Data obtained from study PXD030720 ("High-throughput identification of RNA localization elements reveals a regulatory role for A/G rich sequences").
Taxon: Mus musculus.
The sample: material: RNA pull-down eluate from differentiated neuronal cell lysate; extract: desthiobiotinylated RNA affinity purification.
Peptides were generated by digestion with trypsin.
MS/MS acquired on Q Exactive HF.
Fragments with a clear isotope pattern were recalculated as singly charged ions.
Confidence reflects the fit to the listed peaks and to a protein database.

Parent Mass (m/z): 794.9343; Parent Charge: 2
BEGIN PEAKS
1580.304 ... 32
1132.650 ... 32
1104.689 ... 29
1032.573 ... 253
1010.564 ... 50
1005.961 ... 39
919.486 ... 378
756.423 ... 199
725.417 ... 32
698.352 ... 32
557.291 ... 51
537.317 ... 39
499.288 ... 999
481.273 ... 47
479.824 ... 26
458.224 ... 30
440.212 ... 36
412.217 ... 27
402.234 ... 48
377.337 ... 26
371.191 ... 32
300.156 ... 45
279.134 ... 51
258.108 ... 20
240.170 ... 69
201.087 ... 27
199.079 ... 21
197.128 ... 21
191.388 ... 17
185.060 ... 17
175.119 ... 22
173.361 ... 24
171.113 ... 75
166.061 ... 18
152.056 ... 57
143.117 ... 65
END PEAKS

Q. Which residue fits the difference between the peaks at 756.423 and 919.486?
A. The spacing comes out at 163.063. That corresponds to tyrosine (Y), residue mass 163.063.

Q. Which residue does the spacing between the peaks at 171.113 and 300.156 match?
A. Measured gap 129.043 versus residue mass 129.043: a match to glutamate (E).

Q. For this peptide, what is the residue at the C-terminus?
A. Lysine, symbol K.

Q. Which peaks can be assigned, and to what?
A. 402.23 y4, 499.29 y5, 756.42 y8, 919.49 y9, 1032.57 y10, 171.11 b2, 300.16 b3, 458.22 b5, 557.29 b6, 481.27 y5-18, 440.21 b5-18, 143.12 a2

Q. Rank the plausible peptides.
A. GLESAVIYGSLPPGTK
Confidence: very strong, 99%

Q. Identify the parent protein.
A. ATP-dependent RNA helicase SUPV3L1, mitochondrial (Supv3l1, Q80YD1), residues 389 to 404.

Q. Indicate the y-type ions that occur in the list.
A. y4, y5, y8, y9 and y10.

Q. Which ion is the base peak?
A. The signal at m/z 499.288 corresponds to y5, namely the last 5 residues (PPGTK), charge 1+.

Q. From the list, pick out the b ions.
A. b2, b3, b5 and b6.